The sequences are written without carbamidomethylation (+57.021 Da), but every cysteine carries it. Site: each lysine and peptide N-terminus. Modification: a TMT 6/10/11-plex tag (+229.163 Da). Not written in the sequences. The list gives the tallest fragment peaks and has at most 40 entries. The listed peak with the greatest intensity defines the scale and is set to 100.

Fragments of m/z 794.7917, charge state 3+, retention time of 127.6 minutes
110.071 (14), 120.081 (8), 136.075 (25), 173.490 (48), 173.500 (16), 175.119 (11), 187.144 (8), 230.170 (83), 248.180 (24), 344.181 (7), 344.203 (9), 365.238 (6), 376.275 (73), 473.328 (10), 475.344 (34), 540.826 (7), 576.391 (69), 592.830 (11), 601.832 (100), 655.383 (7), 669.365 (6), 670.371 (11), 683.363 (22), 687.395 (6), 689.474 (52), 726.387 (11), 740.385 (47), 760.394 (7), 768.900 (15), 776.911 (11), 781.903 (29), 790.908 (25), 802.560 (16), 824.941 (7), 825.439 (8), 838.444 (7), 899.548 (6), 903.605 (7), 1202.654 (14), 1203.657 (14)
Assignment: ARTEIVSTDYNTLLTVK
How sure: high
Calculated mass: 2381.3572 Da | Precursor mass error: -1.6 ppm | Intensity explained: 75% | Bonds covered: 10 of 16 | Observed mass: 2381.353 Da | Residues whose order the peaks leave open: A1-E4, I5-V6, S7-D9
Explained peaks:
136.075 immonium Y
230.170 whole tag
344.181 int TEI
344.203 b4++
376.275 y1+
475.344 y2+
576.391 y3+
592.830 b9-H2O++
601.832 b9++
670.371 b4-NH3+
683.363 b10++
687.395 b4+
689.474 y4+
740.385 b11++
781.903 b12-H2O++
790.908 b12++
802.560 y5+
838.444 b13-H2O++
899.548 b6+
903.605 y6+
1202.654 b9+
1203.657 b9+ 13C

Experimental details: Source species: Sus scrofa domesticus. The peptides result from digestion with trypsin. Peptides were fragmented with HCD and the spectra were recorded on Orbitrap Fusion.